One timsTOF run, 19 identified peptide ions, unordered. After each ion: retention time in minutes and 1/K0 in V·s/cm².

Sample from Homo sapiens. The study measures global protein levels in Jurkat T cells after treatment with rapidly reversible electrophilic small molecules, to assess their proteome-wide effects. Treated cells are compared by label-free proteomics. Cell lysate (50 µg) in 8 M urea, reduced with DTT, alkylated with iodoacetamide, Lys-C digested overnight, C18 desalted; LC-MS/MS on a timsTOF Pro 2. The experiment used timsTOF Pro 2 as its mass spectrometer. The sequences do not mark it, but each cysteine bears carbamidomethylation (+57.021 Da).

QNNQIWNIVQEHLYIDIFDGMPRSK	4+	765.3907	49.3	0.963
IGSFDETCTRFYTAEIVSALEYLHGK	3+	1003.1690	49.9	1.193
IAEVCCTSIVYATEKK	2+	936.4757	27.4	1.181
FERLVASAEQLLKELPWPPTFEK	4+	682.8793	51.9	0.980
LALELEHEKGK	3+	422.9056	21.4	0.749
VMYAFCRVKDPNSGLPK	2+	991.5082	27.0	1.181
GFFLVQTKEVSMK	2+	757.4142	33.2	1.064
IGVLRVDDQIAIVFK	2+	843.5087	41.2	1.158
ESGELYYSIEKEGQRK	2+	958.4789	24.5	1.176
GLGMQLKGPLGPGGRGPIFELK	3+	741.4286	36.7	0.950
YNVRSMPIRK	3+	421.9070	19.0	0.730
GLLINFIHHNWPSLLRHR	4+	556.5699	38.2	0.873
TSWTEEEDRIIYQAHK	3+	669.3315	29.8	0.916
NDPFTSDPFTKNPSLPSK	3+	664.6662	32.4	0.856
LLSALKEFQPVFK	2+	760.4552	38.5	1.090
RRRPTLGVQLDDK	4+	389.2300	19.1	0.710
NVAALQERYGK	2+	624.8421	20.6	0.952
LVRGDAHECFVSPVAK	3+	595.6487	22.7	0.918
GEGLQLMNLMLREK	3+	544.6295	40.1	0.809